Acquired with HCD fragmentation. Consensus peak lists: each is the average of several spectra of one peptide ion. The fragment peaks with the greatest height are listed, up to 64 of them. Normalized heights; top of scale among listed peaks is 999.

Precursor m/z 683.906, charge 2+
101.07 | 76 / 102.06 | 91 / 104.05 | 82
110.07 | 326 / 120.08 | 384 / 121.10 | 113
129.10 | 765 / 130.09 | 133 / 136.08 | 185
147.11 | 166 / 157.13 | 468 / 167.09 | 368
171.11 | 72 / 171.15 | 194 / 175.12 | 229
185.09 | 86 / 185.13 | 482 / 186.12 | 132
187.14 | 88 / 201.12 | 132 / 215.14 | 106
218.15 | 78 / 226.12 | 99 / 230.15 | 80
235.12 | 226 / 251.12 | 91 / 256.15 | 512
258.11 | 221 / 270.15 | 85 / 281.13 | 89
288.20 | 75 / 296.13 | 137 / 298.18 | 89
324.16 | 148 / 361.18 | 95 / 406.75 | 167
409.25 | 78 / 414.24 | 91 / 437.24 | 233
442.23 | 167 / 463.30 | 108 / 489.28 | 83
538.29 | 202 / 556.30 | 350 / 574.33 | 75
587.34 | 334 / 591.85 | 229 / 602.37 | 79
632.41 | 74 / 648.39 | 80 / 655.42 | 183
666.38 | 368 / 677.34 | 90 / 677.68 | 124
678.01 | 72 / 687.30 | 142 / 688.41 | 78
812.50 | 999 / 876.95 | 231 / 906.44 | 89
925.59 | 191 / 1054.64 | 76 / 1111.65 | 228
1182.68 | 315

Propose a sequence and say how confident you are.
ALAGELPLLKGER (0.99)

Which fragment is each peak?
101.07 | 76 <?> / 102.06 | 91 <immonium E> / 104.05 | 82 <?>
110.07 | 326 <?> / 120.08 | 384 <?> / 121.10 | 113 <?>
129.10 | 765 <?> / 130.09 | 133 <?> / 136.08 | 185 <?>
147.11 | 166 <?> / 157.13 | 468 <a2> / 167.09 | 368 <?>
171.11 | 72 <?> / 171.15 | 194 <?> / 175.12 | 229 <y1>
185.09 | 86 <?> / 185.13 | 482 <b2> / 186.12 | 132 <?>
187.14 | 88 <?> / 201.12 | 132 <?> / 215.14 | 106 <?>
218.15 | 78 <?> / 226.12 | 99 <?> / 230.15 | 80 <?>
235.12 | 226 <?> / 251.12 | 91 <?> / 256.15 | 512 <?>
258.11 | 221 <int. AGE> / 270.15 | 85 <?> / 281.13 | 89 <?>
288.20 | 75 <?> / 296.13 | 137 <?> / 298.18 | 89 <?>
324.16 | 148 <?> / 361.18 | 95 <y3> / 406.75 | 167 <y7++>
409.25 | 78 <?> / 414.24 | 91 <a5> / 437.24 | 233 <?>
442.23 | 167 <b5> / 463.30 | 108 <y8++> / 489.28 | 83 <y4>
538.29 | 202 <?> / 556.30 | 350 <?> / 574.33 | 75 <?>
587.34 | 334 <?> / 591.85 | 229 <y11++> / 602.37 | 79 <y5>
632.41 | 74 <?> / 648.39 | 80 <y12++> / 655.42 | 183 <?>
666.38 | 368 <?> / 677.34 | 90 <?> / 677.68 | 124 <?>
678.01 | 72 <?> / 687.30 | 142 <?> / 688.41 | 78 <?>
812.50 | 999 <y7> / 876.95 | 231 <?> / 906.44 | 89 <?>
925.59 | 191 <y8> / 1054.64 | 76 <?> / 1111.65 | 228 <y10>
1182.68 | 315 <y11>

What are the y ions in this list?
y1, y3, y4, y5, y7, y8, y10, y11 and y12.

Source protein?
ABC transporter ATP-binding protein ModF (modF, P31060), residues 48 to 60.

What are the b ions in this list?
b2 and b5.

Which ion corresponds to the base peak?
The ion y7 gives the peak at m/z 812.50; it corresponds to the last 7 residues (PLLKGER), charge 1+.